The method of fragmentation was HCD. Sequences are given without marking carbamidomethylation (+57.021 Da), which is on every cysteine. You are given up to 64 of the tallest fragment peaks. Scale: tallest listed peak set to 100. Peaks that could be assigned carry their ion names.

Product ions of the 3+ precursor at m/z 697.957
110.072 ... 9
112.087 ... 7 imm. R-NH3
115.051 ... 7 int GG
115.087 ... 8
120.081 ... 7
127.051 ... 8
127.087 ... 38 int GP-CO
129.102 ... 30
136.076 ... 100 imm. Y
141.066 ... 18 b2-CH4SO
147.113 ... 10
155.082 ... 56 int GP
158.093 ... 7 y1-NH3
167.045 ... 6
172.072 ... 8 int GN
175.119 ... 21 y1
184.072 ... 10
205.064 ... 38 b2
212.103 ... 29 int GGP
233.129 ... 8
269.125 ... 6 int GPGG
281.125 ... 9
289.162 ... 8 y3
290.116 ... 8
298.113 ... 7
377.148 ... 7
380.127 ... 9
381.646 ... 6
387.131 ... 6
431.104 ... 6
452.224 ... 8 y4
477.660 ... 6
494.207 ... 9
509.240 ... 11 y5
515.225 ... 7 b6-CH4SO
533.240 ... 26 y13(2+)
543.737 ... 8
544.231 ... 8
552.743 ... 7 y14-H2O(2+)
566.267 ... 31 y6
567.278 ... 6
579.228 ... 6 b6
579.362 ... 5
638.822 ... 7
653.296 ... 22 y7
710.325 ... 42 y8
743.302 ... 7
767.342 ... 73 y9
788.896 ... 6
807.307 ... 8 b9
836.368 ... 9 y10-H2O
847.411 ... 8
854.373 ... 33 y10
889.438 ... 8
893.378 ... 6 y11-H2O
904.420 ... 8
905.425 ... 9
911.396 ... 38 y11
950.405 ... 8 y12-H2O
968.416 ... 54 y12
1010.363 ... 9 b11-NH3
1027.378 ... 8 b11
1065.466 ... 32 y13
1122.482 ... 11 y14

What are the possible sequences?
M[+15.9949]GGPYGGGNYGPGGSGGSGGYGGR [0.99]

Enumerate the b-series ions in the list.
b2, b6, b9 and b11.